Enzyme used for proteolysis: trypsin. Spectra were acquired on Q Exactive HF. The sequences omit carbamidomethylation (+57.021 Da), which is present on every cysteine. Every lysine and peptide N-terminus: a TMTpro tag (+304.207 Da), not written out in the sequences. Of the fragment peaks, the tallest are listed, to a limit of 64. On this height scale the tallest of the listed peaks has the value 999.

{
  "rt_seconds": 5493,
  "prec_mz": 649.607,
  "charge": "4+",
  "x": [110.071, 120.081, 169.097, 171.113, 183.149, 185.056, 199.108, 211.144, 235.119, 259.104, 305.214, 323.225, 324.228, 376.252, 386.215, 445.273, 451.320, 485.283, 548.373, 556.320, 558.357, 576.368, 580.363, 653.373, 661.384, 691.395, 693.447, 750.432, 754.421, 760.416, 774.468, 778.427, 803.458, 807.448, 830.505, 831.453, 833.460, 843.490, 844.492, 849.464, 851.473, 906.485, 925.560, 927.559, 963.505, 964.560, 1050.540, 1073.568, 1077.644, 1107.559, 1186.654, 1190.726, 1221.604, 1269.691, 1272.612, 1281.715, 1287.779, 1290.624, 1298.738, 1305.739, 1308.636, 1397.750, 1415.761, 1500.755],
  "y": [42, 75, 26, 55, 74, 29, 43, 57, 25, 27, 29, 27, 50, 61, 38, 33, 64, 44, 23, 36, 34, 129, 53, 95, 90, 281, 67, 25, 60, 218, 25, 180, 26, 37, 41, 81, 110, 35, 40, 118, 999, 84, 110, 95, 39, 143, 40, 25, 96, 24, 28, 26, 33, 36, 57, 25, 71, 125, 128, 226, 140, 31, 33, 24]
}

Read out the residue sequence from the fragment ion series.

With m/z 649.607 and charge 4+, the precursor has a neutral mass of 2594.399 Da.

y-ion series, C-terminus onward, starting at 19.018 (water plus a proton):
y? 386.215: +367.197 = a stretch that the mass alone does not identify
y? 485.283: +99.068 = V
y? 556.320: +71.037 = A
y? 653.373: +97.053 = P
y? 754.421: +101.048 = T
y? 851.473: +97.052 = P
y? 964.560: +113.087 = L/I
y? 1077.644: +113.084 = L/I
y? 1190.726: +113.082 = L/I
y? 1287.779: +97.053 = P
What remains between the final y ion and the whole peptide (MH+)? 1307.63 = a stretch that the mass alone does not identify

Beginning at a proton (1.007), read the b ions from the N-terminus:
b1 376.252: +375.245 = A with the terminal +304.21
b3 576.368: +200.116 = perhaps L/I + S, or T + V (order unknown)
b4 691.395: +115.027 = D
b5 778.427: +87.032 = S
b6 849.464: +71.037 = A
b7 906.485: +57.021 = G
b8 963.505: +57.020 = G
b9 1050.540: +87.035 = S
b10 1107.559: +57.019 = G
b11 1221.604: +114.045 = N
b12 1308.636: +87.032 = S

Partial sequence: A[200.116 Da]DSAGGSGNSPLLLPTPAV[367.197 Da]. L is written for L/I.

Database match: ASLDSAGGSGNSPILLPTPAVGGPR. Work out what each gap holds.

SL weighs 200.116, for the gap of 200.116.
GGPR weighs 367.197, for the gap of 367.197.
The peptide's calculated mass is 2594.399 Da.

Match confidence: almost certain
Identified fragments:
- 386.22: y4+
- 485.28: y5+
- 556.32: y6+
- 653.37: y7+
- 754.42: y8+
- 851.47: y9+
- 964.56: y10+
- 1077.64: y11+
- 1190.73: y12+
- 1287.78: y13+
- 376.25: b1+
- 576.37: b3+
- 691.40: b4+
- 778.43: b5+
- 849.46: b6+
- 906.49: b7+
- 963.51: b8+
- 1050.54: b9+
- 1107.56: b10+
- 1221.60: b11+
- 1308.64: b12+
- 833.46: y9-H2O+
- 445.27: b2-H2O+
- 558.36: b3-H2O+
- 760.42: b5-H2O+
- 831.45: b6-H2O+
- 1290.62: b12-H2O+
- 1500.76: b14-H2O+
- 548.37: a3+
- 750.43: a5+
- 169.10: int PA
- 171.11: int AV
- 183.15: int PI-CO
- 199.11: int PT
- 211.14: int PI
- 259.10: int SGN
- 324.23: int PIL
- 305.21: cleaved tag